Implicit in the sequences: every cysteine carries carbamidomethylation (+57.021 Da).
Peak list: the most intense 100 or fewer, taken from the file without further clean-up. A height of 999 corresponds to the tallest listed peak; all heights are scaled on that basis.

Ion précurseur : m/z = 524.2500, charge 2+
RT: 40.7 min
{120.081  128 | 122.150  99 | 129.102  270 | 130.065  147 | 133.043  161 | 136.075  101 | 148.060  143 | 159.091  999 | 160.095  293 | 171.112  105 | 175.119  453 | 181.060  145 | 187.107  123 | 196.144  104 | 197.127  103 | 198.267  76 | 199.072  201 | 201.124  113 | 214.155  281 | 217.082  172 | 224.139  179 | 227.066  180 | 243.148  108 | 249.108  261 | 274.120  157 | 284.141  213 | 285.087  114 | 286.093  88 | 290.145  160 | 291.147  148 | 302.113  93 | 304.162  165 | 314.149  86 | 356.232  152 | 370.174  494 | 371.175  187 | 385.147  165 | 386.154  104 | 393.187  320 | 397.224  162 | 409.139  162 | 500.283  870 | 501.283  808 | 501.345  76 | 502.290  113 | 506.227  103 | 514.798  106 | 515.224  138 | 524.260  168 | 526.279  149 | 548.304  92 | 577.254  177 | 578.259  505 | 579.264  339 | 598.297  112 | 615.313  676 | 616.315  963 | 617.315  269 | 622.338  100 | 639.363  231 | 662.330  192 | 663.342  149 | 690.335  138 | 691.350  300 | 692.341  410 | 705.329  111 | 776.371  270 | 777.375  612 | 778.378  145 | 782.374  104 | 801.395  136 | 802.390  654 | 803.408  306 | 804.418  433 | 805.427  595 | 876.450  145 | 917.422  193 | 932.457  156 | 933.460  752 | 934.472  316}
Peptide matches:
1. KNPWLCTE | probable, 90%
Formula: C46H70N12O14S
Precursor mass error: -0.1 ppm
Matched intensity: 14%
Backbone bonds with an ion: 5 of 7
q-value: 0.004
Species: Rattus norvegicus
Residues whose order the peaks leave open: K1-N2, P3-W4
Ion assignments:
148.060 → y1 +E
249.108 → y2 +T
409.139 → y3 +C
243.148 → b2 +KN
526.279 → b4 +PW
639.363 → b5 +L
622.338 → b5-NH3
782.374 → b6-NH3
133.043 → imm. C(cam)
159.091 → imm. W
160.095 → imm. W 13C

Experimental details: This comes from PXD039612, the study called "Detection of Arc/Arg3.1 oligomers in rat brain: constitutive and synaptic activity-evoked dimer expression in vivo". The sample comes from Rattus norvegicus. The digesting enzyme was trypsin. Acquisition: HCD on Orbitrap Exploris 480.